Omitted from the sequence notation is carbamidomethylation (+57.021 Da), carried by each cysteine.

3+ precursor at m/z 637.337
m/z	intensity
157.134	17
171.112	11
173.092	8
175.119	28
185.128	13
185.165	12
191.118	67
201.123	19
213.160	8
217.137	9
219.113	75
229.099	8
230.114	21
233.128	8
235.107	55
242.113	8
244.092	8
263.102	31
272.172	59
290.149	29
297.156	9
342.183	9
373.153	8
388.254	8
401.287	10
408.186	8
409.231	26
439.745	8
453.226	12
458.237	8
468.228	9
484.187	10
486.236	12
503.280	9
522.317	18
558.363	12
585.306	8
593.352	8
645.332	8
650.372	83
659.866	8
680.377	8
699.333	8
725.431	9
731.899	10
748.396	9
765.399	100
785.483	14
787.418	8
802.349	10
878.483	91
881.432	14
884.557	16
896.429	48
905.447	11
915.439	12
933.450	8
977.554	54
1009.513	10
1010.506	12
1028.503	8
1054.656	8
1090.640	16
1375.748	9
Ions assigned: 175.119 is y1 +R, 272.172 is y2 +P, 409.231 is y3 +H, 522.317 is y4 +L, 593.352 is y5 +A, 650.372 is y6 +G, 765.399 is y7 +D, 878.483 is y8 +I, 439.745 is y8^2, 977.554 is y9 +V, 1090.640 is y10 +L, 659.866 is y12^2 +PM, 1375.748 is y13 +G, 731.899 is y14^2 +S, 219.113 is b2 +FA, 933.450 is b9, 787.418 is y15-NH3^2, 802.349 is b8-H2O, 915.439 is b9-H2O, 191.118 is a2, 157.134 is internal AL-CO, 173.092 is internal AT, 185.128 is internal AL, 185.165 is internal LV-CO, 213.160 is internal LV, 229.099 is internal PM, 230.114 is internal TQ, 242.113 is internal SGP, 244.092 is internal DGA, 342.183 is internal PML, 373.153 is internal SGPM
Plausible peptides: {"FATQSGPMLVIDGALHPR": "99%"}
Calculated mass: 1908.9880 Da | Intensity explained: 64% | Protein: Phosphodiester glycosidase domain-containing protein (SPO3836, Q5LLT5) | Residues: 143-160 | Precursor neutral mass: 1908.989 Da

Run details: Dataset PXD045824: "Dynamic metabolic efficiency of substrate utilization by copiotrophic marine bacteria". Species in the dataset: Alteromonas macleodii and Ruegeria pomeroyi DSS-3. enzyme=trypsin. For these measurements the instrument was Orbitrap Fusion.